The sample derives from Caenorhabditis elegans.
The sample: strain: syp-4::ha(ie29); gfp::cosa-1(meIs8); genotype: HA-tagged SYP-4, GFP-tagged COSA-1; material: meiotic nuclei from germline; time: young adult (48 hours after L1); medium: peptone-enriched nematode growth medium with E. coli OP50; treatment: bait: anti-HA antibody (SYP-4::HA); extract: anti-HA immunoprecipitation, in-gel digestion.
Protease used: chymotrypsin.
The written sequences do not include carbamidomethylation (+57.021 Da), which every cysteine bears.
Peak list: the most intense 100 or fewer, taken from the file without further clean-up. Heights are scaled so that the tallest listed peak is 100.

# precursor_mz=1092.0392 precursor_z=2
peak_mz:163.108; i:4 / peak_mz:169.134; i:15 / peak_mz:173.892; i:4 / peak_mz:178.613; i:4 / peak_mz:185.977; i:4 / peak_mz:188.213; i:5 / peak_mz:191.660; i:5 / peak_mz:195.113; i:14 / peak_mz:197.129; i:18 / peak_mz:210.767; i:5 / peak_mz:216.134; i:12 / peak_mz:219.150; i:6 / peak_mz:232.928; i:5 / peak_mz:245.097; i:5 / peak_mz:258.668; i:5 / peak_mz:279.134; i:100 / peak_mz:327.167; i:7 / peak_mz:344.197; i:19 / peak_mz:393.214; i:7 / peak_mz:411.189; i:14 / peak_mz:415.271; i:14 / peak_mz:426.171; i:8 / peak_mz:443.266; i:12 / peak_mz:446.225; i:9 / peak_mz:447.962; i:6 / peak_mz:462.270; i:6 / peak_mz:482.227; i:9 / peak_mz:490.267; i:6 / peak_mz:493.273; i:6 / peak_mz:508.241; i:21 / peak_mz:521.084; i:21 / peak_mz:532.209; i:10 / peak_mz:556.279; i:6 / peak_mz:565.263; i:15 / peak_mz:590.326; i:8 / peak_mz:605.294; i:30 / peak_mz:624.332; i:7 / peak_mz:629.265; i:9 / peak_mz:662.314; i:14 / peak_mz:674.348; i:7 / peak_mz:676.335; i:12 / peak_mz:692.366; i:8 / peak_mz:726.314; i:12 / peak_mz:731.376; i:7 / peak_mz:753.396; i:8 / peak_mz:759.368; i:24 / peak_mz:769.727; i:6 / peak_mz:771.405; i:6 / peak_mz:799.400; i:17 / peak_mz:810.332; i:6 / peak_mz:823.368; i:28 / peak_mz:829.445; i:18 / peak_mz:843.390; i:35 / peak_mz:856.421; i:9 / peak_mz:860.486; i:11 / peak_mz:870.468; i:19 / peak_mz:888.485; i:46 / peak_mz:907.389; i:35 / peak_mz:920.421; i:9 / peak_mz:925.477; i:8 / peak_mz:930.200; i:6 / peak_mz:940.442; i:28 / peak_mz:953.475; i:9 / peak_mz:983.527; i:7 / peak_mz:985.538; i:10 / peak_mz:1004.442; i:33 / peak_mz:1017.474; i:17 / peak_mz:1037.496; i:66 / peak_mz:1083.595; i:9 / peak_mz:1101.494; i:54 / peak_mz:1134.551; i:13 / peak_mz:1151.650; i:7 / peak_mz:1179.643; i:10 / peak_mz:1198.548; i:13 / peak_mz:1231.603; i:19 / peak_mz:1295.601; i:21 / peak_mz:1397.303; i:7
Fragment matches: 279.134: y2 +PY | 426.171: y3 +M(ox) | 810.332: y7 | 907.389: y8 +P | 1004.442: y9 +P | 1101.494: y10 +P | 1198.548: y11 +P | 1295.601: y12 +P | 216.134: b2 +SK | 446.225: b4 +ET | 888.485: b8 | 985.538: b9 +P | 1179.643: b11 +PP | 590.326: b11^2+ | 843.390: y8-CH4SO | 940.442: y9-CH4SO | 1037.496: y10-CH4SO | 1134.551: y11-CH4SO | 1231.603: y12-CH4SO | 327.167: b3-H2O | 624.332: b6-H2O | 771.405: b7-H2O | 870.468: b8-H2O | 860.486: a8 | 1151.650: a11 | 344.197: PVF internal | 393.214: PPPT internal | 411.189: PPTD internal | 443.266: PVFV internal | 482.227: PPTDA internal | 490.267: PPPPT internal | 508.241: PPPTD internal | 532.209: PTDAM(ox) internal | 605.294: PPPPTD internal | 629.265: PPTDAM(ox) internal
Possible identities: {"SKETPVFVPPPPPPTDAM(ox)PY": "99%"}
PTMs: oxidation on M18
Elemental formula: C102H151N21O30S
Theoretical neutral mass: 2182.0656 Da
Mass error: -0.8 ppm
Bond coverage: 10 of 19
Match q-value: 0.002
From protein: Na(+)/H(+) exchange regulatory cofactor-like protein nrfl-1 (nrfl-1, G5EDM4)
Measured neutral mass: 2182.064 Da
Specificity: one end was not made by the enzyme
Residues the ladder does not order: S1-K2, E3-T4, P5-V8, P14-A17, P19-Y20